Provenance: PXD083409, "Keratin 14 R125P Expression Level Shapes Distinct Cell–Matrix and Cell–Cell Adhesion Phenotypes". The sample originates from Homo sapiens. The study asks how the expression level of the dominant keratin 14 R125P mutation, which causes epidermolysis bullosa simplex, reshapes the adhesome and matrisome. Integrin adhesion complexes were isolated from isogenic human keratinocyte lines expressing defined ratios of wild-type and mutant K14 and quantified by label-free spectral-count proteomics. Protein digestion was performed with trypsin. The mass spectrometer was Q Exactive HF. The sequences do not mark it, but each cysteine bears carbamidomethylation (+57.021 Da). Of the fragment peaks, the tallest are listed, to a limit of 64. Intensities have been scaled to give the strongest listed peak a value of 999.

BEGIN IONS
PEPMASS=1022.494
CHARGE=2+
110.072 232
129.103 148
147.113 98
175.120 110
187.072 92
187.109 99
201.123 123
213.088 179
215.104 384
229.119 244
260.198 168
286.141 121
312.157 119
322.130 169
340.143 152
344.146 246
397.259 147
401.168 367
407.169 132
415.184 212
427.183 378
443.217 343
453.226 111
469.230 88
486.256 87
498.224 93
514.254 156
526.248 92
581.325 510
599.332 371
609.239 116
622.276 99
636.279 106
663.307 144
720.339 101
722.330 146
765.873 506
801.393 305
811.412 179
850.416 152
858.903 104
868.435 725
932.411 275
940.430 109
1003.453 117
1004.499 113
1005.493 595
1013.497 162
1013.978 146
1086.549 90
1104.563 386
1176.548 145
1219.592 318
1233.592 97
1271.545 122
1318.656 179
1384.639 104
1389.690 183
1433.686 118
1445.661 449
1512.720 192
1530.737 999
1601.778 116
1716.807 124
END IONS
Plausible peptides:
#1 VDIDAPDVDVHGPDW[Oxidation]HLK (confidence 0.90)
PTMs: oxidation on W15
Formula: C91H134N24O30
Intensity explained: 79%
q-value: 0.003
Organism: Homo sapiens
Observed mass: 2042.973 Da
Matched peaks:
mz,ion
110.072,Imm-H
129.103,y1-H2O
147.113,y1
187.072,int DA
187.109,a2
201.123,int DI-CO
213.088,int PD
215.104,b2
229.119,int DI
260.198,y2
312.157,int PDV
340.143,int W[Oxidation]H
344.146,int DID
397.259,y3
407.169,int HGPD
415.184,int DIDA
427.183,int PDVD
443.217,b4
453.226,int W[Oxidation]HL
486.256,a5
514.254,b5
581.325,y4-H2O
599.332,y4
765.873,y13^2+
801.393,y14^2+
811.412,y6
858.903,y15^2+
868.435,y7
940.430,b9
1005.493,y8
1013.497,p-H2O^2+
1013.978,p-NH3^2+
1086.549,y9-H2O
1104.563,y9
1176.548,b11
1219.592,y10
1318.656,y11
1433.686,y12
1445.661,b14
1512.720,y13-H2O
1530.737,y13
1601.778,y14
1716.807,y15